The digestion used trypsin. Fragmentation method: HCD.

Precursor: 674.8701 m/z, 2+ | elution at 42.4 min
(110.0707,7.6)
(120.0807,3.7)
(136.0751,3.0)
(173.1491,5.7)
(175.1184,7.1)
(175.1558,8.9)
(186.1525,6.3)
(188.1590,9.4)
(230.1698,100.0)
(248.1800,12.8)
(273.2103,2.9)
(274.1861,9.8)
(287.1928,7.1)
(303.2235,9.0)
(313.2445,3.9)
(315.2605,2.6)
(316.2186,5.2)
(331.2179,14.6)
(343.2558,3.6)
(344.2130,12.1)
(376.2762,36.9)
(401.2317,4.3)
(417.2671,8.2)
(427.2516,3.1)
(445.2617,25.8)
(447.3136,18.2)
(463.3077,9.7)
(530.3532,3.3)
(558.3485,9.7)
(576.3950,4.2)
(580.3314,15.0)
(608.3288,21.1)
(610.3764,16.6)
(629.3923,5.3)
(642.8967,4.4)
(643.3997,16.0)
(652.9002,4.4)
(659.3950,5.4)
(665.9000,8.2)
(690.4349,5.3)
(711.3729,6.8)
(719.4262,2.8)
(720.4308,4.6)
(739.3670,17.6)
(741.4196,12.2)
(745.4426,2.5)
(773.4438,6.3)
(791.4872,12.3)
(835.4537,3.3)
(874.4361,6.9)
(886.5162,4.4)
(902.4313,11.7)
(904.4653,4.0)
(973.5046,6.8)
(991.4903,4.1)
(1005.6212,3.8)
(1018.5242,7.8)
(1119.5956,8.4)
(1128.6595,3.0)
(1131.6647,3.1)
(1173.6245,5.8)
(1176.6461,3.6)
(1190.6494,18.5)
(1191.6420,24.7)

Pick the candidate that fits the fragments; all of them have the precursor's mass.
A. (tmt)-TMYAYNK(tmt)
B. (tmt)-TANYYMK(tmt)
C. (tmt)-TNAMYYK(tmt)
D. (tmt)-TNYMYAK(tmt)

D ((tmt)-TNYMYAK(tmt)). Number of matched b and y ions: 3 for A, 3 for B, 5 for C and 10 for D.

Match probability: 99%
Assignments:
230.1698	intact tag
376.2762	y1
445.2617	b2
608.3288	b3
447.3136	y2
739.3670	b4
610.3764	y3
580.3314	a3
331.2179	b1
741.4196	y4
902.4313	b5
303.2235	a1
417.2671	a2
1018.5242	y6
874.4361	a5
711.3729	a4
427.2516	b2-H2O
136.0751	imm Y